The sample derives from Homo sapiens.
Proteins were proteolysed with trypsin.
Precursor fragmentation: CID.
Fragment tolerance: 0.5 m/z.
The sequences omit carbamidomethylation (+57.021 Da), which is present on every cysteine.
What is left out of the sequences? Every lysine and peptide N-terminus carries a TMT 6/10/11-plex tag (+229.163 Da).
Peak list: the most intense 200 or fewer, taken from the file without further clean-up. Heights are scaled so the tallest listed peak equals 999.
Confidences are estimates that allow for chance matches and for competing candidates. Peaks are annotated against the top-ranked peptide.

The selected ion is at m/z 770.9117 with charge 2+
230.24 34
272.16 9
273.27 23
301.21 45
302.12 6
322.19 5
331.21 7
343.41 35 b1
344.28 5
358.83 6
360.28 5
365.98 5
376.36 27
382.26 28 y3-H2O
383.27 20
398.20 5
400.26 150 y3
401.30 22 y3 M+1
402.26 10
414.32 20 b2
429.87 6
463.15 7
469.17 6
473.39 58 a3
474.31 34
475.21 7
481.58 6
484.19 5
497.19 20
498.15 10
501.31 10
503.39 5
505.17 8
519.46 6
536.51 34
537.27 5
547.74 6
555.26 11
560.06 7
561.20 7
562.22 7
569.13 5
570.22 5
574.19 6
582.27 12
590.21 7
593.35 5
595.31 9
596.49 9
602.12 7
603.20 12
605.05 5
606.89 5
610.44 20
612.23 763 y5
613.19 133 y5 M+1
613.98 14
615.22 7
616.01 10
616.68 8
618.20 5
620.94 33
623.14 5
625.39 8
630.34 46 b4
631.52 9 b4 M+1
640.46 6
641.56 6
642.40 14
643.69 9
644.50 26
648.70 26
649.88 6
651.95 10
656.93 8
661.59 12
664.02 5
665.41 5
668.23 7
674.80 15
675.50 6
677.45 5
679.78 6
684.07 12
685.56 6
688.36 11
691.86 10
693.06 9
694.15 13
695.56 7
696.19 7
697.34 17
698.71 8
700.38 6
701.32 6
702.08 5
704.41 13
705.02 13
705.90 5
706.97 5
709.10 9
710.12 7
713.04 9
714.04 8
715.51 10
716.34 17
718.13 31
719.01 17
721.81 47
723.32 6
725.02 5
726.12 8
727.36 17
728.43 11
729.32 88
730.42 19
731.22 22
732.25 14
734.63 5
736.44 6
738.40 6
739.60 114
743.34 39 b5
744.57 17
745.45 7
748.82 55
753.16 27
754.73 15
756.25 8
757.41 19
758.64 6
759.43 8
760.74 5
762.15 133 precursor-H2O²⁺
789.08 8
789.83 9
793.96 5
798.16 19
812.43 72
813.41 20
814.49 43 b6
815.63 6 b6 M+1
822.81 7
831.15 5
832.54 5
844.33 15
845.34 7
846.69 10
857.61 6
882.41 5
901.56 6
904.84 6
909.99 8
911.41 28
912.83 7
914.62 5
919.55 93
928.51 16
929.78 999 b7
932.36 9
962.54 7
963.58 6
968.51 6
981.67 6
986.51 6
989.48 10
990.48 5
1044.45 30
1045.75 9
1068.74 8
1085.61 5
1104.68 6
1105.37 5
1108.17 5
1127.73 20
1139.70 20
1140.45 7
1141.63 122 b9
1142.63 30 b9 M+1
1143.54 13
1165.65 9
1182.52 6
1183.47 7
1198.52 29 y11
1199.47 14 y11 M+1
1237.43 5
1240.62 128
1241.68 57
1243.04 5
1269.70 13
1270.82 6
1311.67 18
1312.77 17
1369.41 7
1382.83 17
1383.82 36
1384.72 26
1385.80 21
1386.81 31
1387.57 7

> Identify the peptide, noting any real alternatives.
1) LASELADPDQPR (99%)

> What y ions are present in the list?
y3, y5 and y11.